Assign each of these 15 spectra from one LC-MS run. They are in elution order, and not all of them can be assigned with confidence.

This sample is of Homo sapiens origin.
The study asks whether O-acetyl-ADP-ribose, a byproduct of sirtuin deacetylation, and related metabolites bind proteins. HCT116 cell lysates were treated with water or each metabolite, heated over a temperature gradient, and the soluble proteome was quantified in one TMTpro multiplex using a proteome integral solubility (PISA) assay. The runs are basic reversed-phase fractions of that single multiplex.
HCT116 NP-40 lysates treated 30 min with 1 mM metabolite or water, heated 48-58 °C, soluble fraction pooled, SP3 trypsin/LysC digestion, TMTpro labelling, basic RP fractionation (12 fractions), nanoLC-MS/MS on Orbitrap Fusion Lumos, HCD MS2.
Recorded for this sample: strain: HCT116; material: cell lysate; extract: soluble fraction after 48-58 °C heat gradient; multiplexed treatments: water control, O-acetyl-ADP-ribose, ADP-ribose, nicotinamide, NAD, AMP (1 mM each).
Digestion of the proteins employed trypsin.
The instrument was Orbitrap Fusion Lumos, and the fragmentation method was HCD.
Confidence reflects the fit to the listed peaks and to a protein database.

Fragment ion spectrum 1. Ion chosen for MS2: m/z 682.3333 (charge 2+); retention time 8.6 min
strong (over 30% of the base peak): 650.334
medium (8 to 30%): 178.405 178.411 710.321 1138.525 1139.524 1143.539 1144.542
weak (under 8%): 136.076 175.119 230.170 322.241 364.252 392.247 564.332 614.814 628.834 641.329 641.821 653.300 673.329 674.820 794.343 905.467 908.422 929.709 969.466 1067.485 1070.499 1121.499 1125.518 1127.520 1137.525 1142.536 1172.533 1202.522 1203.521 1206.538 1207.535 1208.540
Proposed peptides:
1. [+304.2071]-SATM[+15.9949]GNSYGR [0.90]
Modifications: a TMTpro tag on the N-terminus and oxidation on M4; Chemical formula: C49[13C]7H91N15[15N]2O20S; Protein match: Protein FAM83B (FAM83B, Q5T0W9); Organism: Homo sapiens
Matched peaks:
136.076: Y immonium
175.119: y1
364.252: a1
392.247: b1
564.332: b3
650.334: p-CH4SO^2
653.300: y6
673.329: p-H2O^2
905.467: b7-CH4SO
908.422: y9-CH4SO
969.466: b7

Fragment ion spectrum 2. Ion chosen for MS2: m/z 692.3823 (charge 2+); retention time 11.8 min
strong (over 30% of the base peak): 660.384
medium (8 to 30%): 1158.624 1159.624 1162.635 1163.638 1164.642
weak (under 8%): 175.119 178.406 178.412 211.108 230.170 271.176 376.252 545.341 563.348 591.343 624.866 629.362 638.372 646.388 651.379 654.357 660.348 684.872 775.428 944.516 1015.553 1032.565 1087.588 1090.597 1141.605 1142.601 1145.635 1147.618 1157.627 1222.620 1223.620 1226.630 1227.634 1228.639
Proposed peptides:
1. [+304.2071]-ATNM[+15.9949]TVSAIR [0.90]
Modifications: a TMTpro tag on the N-terminus and oxidation on M4; Chemical formula: C51[13C]7H103N15[15N]2O19S; Protein match: Carnitine O-palmitoyltransferase 2, mitochondrial (CPT2, P23786); Organism: Homo sapiens
Matched peaks:
175.119: y1
271.176: y2-NH3
376.252: b1
545.341: y5
563.348: a3
591.343: b3
629.362: y6-NH3
646.388: y6
660.384: p-CH4SO^2
775.428: b5-CH4SO
944.516: y9-CH4SO
1032.565: b8-CH4SO

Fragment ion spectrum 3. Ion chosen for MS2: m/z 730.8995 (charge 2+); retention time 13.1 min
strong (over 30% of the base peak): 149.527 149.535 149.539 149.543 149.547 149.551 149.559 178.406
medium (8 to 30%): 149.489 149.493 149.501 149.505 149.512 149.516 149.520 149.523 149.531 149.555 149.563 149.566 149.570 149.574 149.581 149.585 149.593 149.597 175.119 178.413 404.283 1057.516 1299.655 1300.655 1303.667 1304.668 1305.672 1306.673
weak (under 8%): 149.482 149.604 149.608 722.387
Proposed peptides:
1. [+304.2071]-VFANEVNAHR [0.60]
Matched peaks:
175.119: y1
404.283: b1
722.387: p-NH3^2
1057.516: y9

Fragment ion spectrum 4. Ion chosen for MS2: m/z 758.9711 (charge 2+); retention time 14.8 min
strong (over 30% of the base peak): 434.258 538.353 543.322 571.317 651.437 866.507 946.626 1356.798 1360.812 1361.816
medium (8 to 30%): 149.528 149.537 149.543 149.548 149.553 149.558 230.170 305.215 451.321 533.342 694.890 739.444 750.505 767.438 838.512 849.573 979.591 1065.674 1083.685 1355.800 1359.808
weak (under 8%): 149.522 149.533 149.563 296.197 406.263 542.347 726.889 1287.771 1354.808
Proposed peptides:
1. [+304.2071]-EHPVVISK[+304.2071] [0.99]
Modifications: a TMTpro tag on the N-terminus and a TMTpro tag on K8; Chemical formula: C57[13C]14H119N13[15N]4O18; Protein match: Multifunctional protein CAD (CAD, P27708); Organism: Homo sapiens
Matched peaks:
296.197: int(PVV)
305.215: tag ion
406.263: a1
434.258: b1
451.321: y1
533.342: y7-H2O^2
538.353: y2
542.347: y7^2
543.322: a2
571.317: b2
651.437: y3
739.444: a4
750.505: y4
767.438: b4
838.512: a5
849.573: y5
866.507: b5
946.626: y6
979.591: b6
1065.674: y7-H2O
1083.685: y7

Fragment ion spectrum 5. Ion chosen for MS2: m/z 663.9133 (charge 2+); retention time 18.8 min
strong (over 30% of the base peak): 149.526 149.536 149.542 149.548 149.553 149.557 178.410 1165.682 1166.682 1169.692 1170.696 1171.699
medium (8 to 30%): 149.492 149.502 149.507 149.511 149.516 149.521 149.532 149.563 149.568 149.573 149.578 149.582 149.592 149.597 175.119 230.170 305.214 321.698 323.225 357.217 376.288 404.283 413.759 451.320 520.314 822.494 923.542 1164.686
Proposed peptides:
1. [+304.2071]-VTHALVNIR [0.90]
Modifications: a TMTpro tag on the N-terminus; Chemical formula: C53[13C]7H104N16[15N]2O15; Protein match: Armadillo-like helical domain-containing protein 3 (ARMH3, Q5T2E6); Organism: Homo sapiens
Matched peaks:
175.119: y1
305.214: tag ion
357.217: b4^2
376.288: a1
404.283: b1
413.759: b5^2
520.314: b7^2
822.494: y7
923.542: y8

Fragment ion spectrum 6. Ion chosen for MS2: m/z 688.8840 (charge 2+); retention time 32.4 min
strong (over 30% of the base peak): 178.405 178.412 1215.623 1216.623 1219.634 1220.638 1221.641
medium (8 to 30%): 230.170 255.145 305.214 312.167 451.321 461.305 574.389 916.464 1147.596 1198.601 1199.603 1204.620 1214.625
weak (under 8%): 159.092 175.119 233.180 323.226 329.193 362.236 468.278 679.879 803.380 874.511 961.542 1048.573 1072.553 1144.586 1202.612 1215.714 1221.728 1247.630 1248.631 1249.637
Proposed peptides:
1. [+304.2071]-GVLNWSSGPR [0.90]
Modifications: a TMTpro tag on the N-terminus; Chemical formula: C55[13C]7H98N16[15N]2O17; Protein match: Elongator complex protein 2 (ELP2, Q6IA86); Organism: Homo sapiens
Matched peaks:
159.092: W immonium
175.119: y1
255.145: y2-NH3
305.214: tag ion
312.167: y3-NH3
329.193: y3
362.236: b1
461.305: b2
574.389: b3
679.879: p-H2O^2
803.380: y7
874.511: b5
916.464: y8
961.542: b6
1048.573: b7

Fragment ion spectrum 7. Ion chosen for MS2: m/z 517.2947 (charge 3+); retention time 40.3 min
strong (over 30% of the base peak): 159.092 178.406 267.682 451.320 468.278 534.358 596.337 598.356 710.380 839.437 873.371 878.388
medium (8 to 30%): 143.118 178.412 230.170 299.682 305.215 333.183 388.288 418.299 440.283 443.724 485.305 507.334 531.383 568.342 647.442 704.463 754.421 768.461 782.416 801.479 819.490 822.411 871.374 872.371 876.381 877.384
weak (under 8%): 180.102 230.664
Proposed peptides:
1. [+304.2071]-YQWGIM[+15.9949]K[+304.2071] [0.99]
Modifications: a TMTpro tag on the N-terminus, oxidation on M6 and a TMTpro tag on K7; Chemical formula: C60[13C]14H114N12[15N]4O17S; Protein match: Leucine--tRNA ligase, cytoplasmic (LARS1, Q9P2J5); Organism: Homo sapiens
Matched peaks:
159.092: W immonium
267.682: y2-CH4SO^2
299.682: y2^2
305.215: tag ion
440.283: a1
451.320: y1
468.278: b1
534.358: y2-CH4SO
568.342: a2
596.337: b2
598.356: y2
647.442: y3-CH4SO
704.463: y4-CH4SO
754.421: a3
768.461: y4
782.416: b3
822.411: b4-NH3
839.437: b4

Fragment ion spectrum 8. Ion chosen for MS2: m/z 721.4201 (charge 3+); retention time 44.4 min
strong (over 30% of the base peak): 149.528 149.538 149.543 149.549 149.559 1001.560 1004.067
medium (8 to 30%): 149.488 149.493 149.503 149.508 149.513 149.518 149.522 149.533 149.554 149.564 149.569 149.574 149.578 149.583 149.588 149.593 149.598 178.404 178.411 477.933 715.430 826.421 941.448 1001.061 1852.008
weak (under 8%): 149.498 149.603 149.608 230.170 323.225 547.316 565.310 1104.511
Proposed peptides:
1. [+304.2071]-LIGDRPNTYIYTK[+304.2071] [0.60]
Matched peaks:
715.430: y3

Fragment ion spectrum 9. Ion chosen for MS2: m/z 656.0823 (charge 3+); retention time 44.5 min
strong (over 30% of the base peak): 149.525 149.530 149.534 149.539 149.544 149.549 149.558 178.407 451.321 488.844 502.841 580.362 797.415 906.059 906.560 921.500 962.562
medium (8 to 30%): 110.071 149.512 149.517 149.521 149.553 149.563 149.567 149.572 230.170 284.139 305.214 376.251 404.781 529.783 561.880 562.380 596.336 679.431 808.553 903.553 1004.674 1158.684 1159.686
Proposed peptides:
1. [+304.2071]-AK[+304.2071]PVPWVEK[+304.2071] [0.99]
Modifications: a TMTpro tag on the N-terminus, a TMTpro tag on K2 and a TMTpro tag on K9; Chemical formula: C75[13C]21H155N15[15N]6O21; Protein match: Replication factor C subunit 4 (RFC4, P35249); Organism: Homo sapiens
Matched peaks:
305.214: tag ion
376.251: b1
404.781: b2^2
451.321: y1
502.841: b4^2
580.362: y2
679.431: y3
808.553: b2
962.562: y5
1004.674: b4
1158.684: y7
1159.686: y7 isotope

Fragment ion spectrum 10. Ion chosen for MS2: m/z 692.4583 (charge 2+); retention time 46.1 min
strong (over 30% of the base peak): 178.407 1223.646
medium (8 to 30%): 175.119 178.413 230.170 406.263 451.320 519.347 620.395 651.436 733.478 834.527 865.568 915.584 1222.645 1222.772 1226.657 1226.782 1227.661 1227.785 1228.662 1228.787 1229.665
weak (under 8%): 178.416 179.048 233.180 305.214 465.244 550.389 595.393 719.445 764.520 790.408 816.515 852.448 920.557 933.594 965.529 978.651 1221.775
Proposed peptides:
1. [+304.2071]-TITITVK[+304.2071] [0.99]
Modifications: a TMTpro tag on the N-terminus and a TMTpro tag on K7; Chemical formula: C51[13C]14H116N10[15N]4O17; Protein match: Leucine-rich repeat transmembrane protein FLRT3 (FLRT3, Q9NZU0); Organism: Homo sapiens
Matched peaks:
305.214: tag ion
406.263: b1
451.320: y1
519.347: b2
550.389: y2
620.395: b3
651.436: y3
733.478: b4
764.520: y4
816.515: b5-H2O
834.527: b5
865.568: y5
915.584: b6-H2O
933.594: b6
978.651: y6

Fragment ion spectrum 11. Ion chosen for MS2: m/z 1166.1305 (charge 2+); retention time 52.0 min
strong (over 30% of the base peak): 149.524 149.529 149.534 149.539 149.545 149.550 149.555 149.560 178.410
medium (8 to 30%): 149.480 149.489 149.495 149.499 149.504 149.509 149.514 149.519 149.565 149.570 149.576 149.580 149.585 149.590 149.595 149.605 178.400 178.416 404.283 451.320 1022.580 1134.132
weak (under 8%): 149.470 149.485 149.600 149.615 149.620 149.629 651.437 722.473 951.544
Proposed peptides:
1. [+304.2071]-VSGVEC[+57.0215]M[+15.9949]IIANDATVK[+304.2071] [0.90]
Modifications: a TMTpro tag on the N-terminus, carbamidomethylation on C6, oxidation on M7 and a TMTpro tag on K16; Chemical formula: C87[13C]14H173N21[15N]4O32S2; Protein match: Methylcrotonoyl-CoA carboxylase beta chain, mitochondrial (MCCC2, Q9HCC0); Organism: Homo sapiens
Matched peaks:
404.283: b1
451.320: y1
651.437: y3
722.473: y4
951.544: y6
1022.580: y7
1134.132: p-CH4SO^2

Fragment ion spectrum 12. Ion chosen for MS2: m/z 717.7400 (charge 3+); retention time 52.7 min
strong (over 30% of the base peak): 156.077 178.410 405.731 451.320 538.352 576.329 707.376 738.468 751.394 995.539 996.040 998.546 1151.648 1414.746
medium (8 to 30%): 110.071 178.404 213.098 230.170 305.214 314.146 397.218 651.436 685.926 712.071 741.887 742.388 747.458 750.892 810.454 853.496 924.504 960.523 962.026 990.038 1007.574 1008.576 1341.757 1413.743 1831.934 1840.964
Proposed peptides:
1. [+304.2071]-HRPDLLDFDSLSK[+304.2071] [0.99]
Modifications: a TMTpro tag on the N-terminus and a TMTpro tag on K13; Chemical formula: C84[13C]14H157N21[15N]4O28; Protein match: MICAL-like protein 1 (MICALL1, Q8N3F8); Organism: Homo sapiens
Matched peaks:
110.071: H immonium
305.214: tag ion
397.218: b4-NH3^2
405.731: b4^2
451.320: y1
538.352: y2
576.329: b7^2
651.436: y3
707.376: b9^2
712.071: p-NH3^3
738.468: y4
741.887: b10-H2O^2
742.388: b10-H2O^2 isotope
750.892: b10^2
751.394: b10^2 isotope
810.454: b4
853.496: y5
1151.648: b7
1341.757: y9
1413.743: b9
1414.746: b9 isotope

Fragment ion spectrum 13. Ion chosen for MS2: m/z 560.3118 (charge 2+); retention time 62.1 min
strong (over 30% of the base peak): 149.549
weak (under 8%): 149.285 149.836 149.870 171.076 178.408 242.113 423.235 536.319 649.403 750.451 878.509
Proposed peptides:
1. [+42.0106]-AGAQTLLTFR [0.90]
Modifications: acetylation on the N-terminus; Chemical formula: C50H82N14O15
Matched peaks:
171.076: b2
242.113: b3
423.235: y3
536.319: y4
649.403: y5
750.451: y6
878.509: y7

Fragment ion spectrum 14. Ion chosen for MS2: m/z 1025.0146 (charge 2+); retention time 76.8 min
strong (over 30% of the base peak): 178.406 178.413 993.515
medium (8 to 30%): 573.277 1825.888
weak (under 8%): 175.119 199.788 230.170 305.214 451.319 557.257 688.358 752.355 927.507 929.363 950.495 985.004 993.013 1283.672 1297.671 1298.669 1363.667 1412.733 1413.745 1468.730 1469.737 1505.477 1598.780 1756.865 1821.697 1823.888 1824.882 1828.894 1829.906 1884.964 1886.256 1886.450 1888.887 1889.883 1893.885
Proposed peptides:
1. [+304.2071]-M[+15.9949]EGNPIC[+57.0215]IQIPWDR [0.90]
Modifications: a TMTpro tag on the N-terminus, oxidation on M1 and carbamidomethylation on C7; Chemical formula: C83[13C]7H142N22[15N]2O26S2; Protein match: Cryptochrome-2 (CRY2, Q49AN0); Organism: Homo sapiens
Matched peaks:
175.119: y1
305.214: tag ion
573.277: y4
688.358: b4-CH4SO
752.355: b4
927.507: y7
993.013: p-CH4SO^2
1297.671: y10
1363.667: b9
1468.730: y12
1469.737: y12 isotope

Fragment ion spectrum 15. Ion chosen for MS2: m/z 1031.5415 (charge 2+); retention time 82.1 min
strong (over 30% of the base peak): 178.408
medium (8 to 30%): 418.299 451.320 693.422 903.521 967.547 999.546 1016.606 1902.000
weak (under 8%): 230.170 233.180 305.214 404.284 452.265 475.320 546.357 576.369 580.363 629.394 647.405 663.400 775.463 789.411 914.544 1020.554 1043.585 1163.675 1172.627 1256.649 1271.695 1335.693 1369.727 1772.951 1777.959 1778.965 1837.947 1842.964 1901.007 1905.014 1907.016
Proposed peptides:
1. [+304.2071]-LQM[+15.9949]WVEEVM[+15.9949]EK[+304.2071] [0.90]
Modifications: a TMTpro tag on the N-terminus, oxidation on M3, oxidation on M9 and a TMTpro tag on K11; Chemical formula: C79[13C]14H150N16[15N]4O27S2; Protein match: Prenylcysteine oxidase 1-like (PCYOX1L, Q8NBM8); Organism: Homo sapiens
Matched peaks:
305.214: tag ion
418.299: b1
451.320: y1
546.357: b2
580.363: y2
629.394: b3-CH4SO
663.400: y3-CH4SO
914.544: b5-CH4SO
999.546: p-CH4SO^2
1020.554: y6-CH4SO
1043.585: b6-CH4SO
1172.627: b7-CH4SO
1271.695: b8-CH4SO
1335.693: b8